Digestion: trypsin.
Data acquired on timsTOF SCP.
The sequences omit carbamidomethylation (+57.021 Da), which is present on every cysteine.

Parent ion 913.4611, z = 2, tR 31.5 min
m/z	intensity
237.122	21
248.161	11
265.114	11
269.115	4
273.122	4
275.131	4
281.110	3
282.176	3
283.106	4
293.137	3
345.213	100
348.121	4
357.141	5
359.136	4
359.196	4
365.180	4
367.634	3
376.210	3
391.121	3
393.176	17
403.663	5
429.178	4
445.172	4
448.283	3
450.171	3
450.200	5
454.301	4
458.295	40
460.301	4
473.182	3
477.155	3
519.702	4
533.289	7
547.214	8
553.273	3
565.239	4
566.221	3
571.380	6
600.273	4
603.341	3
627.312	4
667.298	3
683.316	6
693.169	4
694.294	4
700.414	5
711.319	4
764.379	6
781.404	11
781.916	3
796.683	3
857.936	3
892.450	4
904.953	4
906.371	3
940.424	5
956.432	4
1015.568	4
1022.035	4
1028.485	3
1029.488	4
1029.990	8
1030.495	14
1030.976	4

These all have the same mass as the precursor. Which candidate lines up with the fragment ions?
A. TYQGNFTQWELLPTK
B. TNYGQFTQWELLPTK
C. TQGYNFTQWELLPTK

Option A.

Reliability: near certain
Peak identities:
a2	237.122
y2	248.161
b2	265.114
y3	345.213
a3	365.180
b3	393.176
b4	450.200
y4	458.295
b5-NH3	547.214
y5	571.380
a6	683.316
b6-NH3	694.294
y6	700.414
b6	711.319
y13(2+)	781.404
precursor-NH3(2+)	904.953
b8	940.424